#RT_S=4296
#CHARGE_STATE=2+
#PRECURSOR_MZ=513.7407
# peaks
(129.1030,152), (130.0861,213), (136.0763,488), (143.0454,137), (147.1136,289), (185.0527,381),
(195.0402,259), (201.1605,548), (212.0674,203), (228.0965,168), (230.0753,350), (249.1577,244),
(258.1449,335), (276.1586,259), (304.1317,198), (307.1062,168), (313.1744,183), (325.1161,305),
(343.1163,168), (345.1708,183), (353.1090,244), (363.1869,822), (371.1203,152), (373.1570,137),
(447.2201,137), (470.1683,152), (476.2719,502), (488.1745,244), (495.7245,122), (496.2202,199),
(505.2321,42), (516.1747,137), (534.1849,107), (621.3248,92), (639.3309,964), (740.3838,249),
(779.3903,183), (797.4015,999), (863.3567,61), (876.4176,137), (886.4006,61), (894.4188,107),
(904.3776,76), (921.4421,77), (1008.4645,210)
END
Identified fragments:
- 147.1136: y1
- 276.1586: y2
- 363.1869: y3
- 476.2719: y4
- 639.3309: y5
- 740.3838: y6
- 797.4015: y7
- 230.0753: b2
- 129.1030: y1-H2O
- 130.0861: y1-NH3
- 258.1449: y2-H2O
- 345.1708: y3-H2O
- 621.3248: y5-H2O
- 779.3903: y7-H2O
- 894.4188: y8-NH3
- 447.2201: y8-H2O^2
- 212.0674: b2-H2O
- 371.1203: b4-NH3
- 534.1849: b5-NH3
- 863.3567: b8-NH3
- 505.2321: prec-NH3^2
- 136.0763: immonium Y
Peptide matches: {"DNGTYLSEK": "very high"}
Precursor error: +0.3 ppm | Intensity explained: 60% | Backbone bonds with an ion: 7 of 8 | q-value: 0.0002 | Precursor neutral mass: 1025.467 Da | Residues whose order the peaks leave open: D1-N2

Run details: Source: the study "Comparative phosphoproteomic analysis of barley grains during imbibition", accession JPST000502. Digestion of the proteins employed trypsin. The instrument was TripleTOF 5600.